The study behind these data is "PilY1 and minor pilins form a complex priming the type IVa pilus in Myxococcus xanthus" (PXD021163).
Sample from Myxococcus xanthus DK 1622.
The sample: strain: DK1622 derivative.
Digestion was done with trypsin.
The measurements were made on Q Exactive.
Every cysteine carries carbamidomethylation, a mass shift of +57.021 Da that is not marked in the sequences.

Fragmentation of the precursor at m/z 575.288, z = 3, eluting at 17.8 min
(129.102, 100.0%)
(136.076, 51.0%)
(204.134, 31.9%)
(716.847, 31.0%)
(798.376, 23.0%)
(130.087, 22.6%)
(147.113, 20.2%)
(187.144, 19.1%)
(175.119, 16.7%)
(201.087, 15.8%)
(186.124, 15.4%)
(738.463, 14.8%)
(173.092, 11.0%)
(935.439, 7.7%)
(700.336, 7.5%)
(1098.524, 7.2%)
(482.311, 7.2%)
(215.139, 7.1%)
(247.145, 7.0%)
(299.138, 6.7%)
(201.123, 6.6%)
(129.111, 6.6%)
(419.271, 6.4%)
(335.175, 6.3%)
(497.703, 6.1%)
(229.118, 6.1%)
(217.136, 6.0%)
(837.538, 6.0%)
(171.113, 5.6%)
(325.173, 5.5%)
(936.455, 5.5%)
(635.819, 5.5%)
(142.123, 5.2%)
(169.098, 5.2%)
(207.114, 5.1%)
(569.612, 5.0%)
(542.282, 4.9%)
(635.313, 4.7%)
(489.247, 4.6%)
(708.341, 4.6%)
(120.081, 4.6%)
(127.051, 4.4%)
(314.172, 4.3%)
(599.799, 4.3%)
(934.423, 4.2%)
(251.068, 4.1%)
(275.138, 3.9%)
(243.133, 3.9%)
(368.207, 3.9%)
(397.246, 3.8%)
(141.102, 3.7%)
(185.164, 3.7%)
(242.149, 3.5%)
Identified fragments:
ion	m/z
y1	147.113
y2	204.134
y3	335.175
y9^2	542.282
y10^2	599.799
y11^2	635.313
y12^2	716.847
y13^2	798.376
y1-H2O	129.102
y1-NH3	130.087
y2-H2O	186.124
y12-NH3^2	708.341
b2-NH3	275.138
p-NH3^3	569.612
Y immonium	136.076
y11^2+i	635.819
Likeliest peptide: KYYADSRTIQYMGK [99%]
Formula: C77H118N20O23S; Explained intensity: 57%; Bond coverage: 8 of 13; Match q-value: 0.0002; Taxon: Myxococcus xanthus; Order not fixed by the main ion series: S6-Y11